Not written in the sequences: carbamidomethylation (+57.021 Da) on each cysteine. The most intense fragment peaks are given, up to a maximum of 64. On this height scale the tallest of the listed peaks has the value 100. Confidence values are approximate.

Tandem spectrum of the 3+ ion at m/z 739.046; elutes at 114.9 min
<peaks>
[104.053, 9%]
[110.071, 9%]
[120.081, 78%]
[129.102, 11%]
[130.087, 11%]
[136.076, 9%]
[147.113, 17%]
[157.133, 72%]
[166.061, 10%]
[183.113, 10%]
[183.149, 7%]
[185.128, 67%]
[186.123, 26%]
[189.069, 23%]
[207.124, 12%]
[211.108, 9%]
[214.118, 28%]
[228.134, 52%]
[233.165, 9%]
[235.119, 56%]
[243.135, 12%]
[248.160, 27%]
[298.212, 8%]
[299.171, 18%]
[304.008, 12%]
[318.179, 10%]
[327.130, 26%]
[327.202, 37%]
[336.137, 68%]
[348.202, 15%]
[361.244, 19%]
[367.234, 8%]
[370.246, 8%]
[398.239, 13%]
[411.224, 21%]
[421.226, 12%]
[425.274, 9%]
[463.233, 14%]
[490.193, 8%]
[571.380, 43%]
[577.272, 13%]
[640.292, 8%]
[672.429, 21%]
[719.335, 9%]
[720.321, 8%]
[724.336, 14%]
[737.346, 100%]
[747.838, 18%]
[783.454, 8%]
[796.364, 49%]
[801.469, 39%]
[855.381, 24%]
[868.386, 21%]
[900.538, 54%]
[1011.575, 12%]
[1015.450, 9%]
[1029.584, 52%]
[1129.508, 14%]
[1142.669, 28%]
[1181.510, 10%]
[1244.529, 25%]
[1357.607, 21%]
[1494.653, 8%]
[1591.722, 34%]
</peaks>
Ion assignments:
737.346 y6
120.081 immonium F
157.133 a2
185.128 b2
235.119 internal PH
228.134 internal LN
796.364 y13++
327.202 internal LNV
1591.722 y13
214.118 internal NV
248.160 y2
186.123 internal NV-CO
327.130 internal PND
1244.529 y10
868.386 y7
411.224 y3
1357.607 y11
299.171 internal ALN
747.838 y12++
147.113 y1
348.202 internal IPH
1129.508 y9
724.336 internal PHIDNF
463.233 internal PHID
398.239 internal ALNV
577.272 internal PHIDN
207.124 internal PH-CO
129.102 y1-H2O
130.087 y1-NH3
110.071 immonium H
104.053 immonium M
1015.450 y8
136.076 immonium Y
719.335 y6-H2O
640.292 y5
490.193 internal PNDY
298.212 b3
720.321 y6-NH3
Best hit: LALNVIPHIDNFMPNDYTK
Conf.: near certain
Chemical formula: C101H155N25O29S
Calculated monoisotopic mass: 2214.1143 Da
Explained intensity: 65%
Bonds covered: 14 of 18
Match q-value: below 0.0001
Observed mass: 2214.116 Da
Order not fixed by the main ion series: L1-A2, N4-I6, N15-D16

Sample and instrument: Derived from Helicobacter cinaedi CCUG 18818 = ATCC BAA-847. Proteolysis was carried out with trypsin. Spectrometer: Q Exactive HF.